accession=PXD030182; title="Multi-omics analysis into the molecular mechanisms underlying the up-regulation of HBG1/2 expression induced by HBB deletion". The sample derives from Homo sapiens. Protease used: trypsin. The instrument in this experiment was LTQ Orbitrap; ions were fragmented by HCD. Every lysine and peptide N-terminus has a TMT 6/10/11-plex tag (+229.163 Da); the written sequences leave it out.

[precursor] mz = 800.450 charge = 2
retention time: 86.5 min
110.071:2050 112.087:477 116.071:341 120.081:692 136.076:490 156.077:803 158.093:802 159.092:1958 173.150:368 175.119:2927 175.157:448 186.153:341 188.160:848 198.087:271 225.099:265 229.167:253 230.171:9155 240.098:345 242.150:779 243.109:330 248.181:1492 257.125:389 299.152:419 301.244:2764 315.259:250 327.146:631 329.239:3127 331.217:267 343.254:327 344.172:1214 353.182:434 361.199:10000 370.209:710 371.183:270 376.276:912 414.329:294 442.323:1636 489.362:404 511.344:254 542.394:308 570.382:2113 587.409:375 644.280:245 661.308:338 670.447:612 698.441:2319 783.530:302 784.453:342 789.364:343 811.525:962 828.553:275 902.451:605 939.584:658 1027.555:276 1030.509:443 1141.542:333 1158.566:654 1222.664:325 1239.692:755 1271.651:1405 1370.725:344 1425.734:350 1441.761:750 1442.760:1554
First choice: VLQQLQQGDWR
Assignment confidence: 0.90
Lower-ranked matches: none
Modifications: only the fixed ones
Theoretical neutral mass: 1598.8732 Da
Share of listed intensity explained: 73%
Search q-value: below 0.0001
Species: Homo sapiens
What each peak is: 361.20 = y2 | 230.17 = intact tag | 329.24 = b1 | 175.12 = y1 | 301.24 = a1 | 698.44 = b4 | 570.38 = b3 | 159.09 = W immonium | 442.32 = b2 | 1271.65 = y10 | 344.17 = y2-NH3 | 811.53 = b5 | 158.09 = y1-NH3 | 242.15 = int LQ | 1239.69 = b9 | 370.21 = int LQQ | 939.58 = b6 | 1158.57 = y9 | 670.45 = a4 | 902.45 = y7 | 112.09 = R-NH3 immonium | 1030.51 = y8 | 257.13 = int QQ | 789.36 = y6 | 661.31 = y5 | 1141.54 = y9-NH3 | 1222.66 = b9-NH3 | 783.53 = a5 | 414.33 = a2 | 644.28 = y5-NH3